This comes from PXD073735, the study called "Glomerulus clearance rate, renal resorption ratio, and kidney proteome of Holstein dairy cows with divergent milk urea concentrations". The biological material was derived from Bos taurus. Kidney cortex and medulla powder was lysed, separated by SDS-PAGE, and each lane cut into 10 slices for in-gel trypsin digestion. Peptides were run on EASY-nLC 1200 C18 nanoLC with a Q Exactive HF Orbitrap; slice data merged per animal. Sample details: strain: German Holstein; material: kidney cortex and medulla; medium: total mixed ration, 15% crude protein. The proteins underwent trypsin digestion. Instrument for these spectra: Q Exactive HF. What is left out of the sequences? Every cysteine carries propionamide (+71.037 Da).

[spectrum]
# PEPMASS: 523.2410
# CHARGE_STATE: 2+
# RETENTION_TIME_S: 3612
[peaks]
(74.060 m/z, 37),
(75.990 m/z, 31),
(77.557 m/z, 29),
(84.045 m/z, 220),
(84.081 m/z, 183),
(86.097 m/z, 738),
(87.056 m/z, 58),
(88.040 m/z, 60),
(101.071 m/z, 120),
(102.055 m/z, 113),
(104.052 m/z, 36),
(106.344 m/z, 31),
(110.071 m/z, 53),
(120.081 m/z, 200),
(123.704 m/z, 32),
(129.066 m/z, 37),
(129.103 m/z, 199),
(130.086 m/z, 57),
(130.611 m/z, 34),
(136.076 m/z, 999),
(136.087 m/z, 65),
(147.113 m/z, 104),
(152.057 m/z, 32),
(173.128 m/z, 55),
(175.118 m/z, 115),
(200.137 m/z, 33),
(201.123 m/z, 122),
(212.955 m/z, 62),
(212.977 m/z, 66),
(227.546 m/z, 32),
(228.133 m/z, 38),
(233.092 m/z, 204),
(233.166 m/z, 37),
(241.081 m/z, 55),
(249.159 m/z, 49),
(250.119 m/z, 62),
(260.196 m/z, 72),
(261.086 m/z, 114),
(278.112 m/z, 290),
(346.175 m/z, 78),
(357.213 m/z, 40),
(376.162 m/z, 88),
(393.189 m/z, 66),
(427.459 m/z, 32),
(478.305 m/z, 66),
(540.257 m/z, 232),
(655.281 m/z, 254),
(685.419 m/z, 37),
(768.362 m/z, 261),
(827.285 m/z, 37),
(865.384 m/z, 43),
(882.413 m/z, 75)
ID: YNLDFW(+31.99)R
ID confidence: 0.90
Could also be: nothing close
Monoisotopic mass: 1044.4665 Da; Precursor mass error: +0.9 ppm; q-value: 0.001; Taxon: Bos taurus
What each peak is: L/I immonium (86.097) | N immonium (87.056) | D immonium (88.040) | F immonium (120.081) | Y immonium (136.076) | y1 (175.118) | int(NL-CO) (200.137) | int(NL) (228.133) | a2 (250.119) | b2-NH3 (261.086) | b2 (278.112) | y2-NH3 (376.162) | y2 (393.189) | y3 (540.257) | y4 (655.281) | y5 (768.362) | y6-NH3 (865.384) | y6 (882.413)